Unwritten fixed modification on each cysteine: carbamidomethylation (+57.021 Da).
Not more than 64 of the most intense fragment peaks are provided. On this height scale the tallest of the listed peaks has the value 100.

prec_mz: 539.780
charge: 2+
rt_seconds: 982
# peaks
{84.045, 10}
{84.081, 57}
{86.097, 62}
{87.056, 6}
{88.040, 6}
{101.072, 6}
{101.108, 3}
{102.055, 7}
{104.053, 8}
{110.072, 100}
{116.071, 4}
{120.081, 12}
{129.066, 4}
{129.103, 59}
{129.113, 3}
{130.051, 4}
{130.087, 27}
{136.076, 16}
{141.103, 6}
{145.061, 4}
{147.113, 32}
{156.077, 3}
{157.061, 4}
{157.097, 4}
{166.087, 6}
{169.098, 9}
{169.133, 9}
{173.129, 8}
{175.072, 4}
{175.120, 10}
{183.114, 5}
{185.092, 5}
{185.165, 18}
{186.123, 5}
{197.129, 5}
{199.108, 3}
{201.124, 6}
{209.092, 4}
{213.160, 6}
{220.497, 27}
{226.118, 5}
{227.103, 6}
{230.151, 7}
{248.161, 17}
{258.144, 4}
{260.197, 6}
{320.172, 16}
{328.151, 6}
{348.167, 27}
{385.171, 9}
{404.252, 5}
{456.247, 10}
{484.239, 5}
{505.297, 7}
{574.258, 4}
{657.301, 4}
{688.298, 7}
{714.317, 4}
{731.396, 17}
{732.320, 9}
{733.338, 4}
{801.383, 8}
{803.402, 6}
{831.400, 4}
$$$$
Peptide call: [-17.0265]-QVHPETGVTK, very strong
Mods: cyclisation to pyroglutamate on the N-terminus; Matched intensity: 59%; Bond coverage: 6 of 9; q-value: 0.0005; Taxon: Plasmodium falciparum
Ions assigned: 84.045 = a1; 84.081 = immonium K-NH3; 101.072 = immonium Q; 101.108 = immonium K; 102.055 = immonium E; 110.072 = immonium H; 129.103 = y1-H2O; 130.087 = y1-NH3; 147.113 = y1; 183.114 = a2; 230.151 = y2-H2O; 248.161 = y2; 258.144 = TGV internal; 320.172 = a3; 328.151 = PET internal; 348.167 = b3; 385.171 = PETG internal; 404.252 = y4; 484.239 = PETGV internal; 505.297 = y5; 574.258 = b5; 657.301 = b6-H2O; 714.317 = b7-H2O; 731.396 = y7; 732.320 = b7; 803.402 = a8; 831.400 = b8

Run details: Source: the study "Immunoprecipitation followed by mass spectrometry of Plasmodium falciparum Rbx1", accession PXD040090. Sampled organism(s): Plasmodium falciparum 3D7. Parasite lysates (NP-40) immunoprecipitated with Myc-Trap beads; eluates stacked on SDS-PAGE, in-gel trypsin digestion; LC-MS/MS on Q Exactive HF with HCD fragmentation. Sample details: genotype: episomal PfRbx1-myc expression; treatment: Myc-Trap immunoprecipitation; extract: anti-Myc immunoprecipitate eluate. Proteins were subjected to digestion with trypsin. Recorded with HCD fragmentation (instrument: Q Exactive HF).